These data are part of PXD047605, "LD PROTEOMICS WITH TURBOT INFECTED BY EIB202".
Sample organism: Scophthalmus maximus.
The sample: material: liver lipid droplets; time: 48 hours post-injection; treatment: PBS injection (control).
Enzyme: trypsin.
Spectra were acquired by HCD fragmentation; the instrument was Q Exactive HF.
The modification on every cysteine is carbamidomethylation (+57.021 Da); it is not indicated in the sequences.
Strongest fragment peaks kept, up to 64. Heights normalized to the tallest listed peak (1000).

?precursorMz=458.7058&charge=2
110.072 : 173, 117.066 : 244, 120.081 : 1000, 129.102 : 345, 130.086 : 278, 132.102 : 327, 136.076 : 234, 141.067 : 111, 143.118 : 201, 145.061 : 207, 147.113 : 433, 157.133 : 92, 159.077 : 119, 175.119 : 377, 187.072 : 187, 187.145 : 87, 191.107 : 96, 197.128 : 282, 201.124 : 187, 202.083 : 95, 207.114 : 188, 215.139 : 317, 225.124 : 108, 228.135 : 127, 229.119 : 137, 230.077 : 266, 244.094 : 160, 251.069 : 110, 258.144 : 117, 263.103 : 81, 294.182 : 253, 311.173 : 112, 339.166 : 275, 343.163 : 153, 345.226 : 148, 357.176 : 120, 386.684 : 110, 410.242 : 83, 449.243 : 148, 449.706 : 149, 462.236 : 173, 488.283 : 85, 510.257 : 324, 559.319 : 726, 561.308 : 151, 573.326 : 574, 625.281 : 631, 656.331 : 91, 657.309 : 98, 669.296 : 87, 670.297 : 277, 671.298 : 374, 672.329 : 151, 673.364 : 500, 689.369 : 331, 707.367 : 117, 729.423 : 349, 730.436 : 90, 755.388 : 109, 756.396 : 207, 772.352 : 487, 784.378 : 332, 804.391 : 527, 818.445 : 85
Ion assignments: {"y1": 147.113, "y2": 294.182, "y4": 510.257, "y5": 625.281, "y6": 772.352, "y6^2": 386.684, "b2": 145.061, "y1-H2O": 129.102, "y1-NH3": 130.086, "a2": 117.066, "parent-H2O^2": 449.706, "Imm-F": 120.081}
Suggested sequence: GSFDSEFK, almost certain
Modified residues: none | Formula: C41H57N9O15 | Theoretical neutral mass: 915.3974 Da | Explained intensity: 30% | Backbone bonds with an ion: 5 of 7 | Measured neutral mass: 915.397 Da
Probably co-isolated: ELNVDAVR/2 at m/z 458.25, with y1 175.119, y3 345.226, b3 357.176, y5 559.319, y6 673.364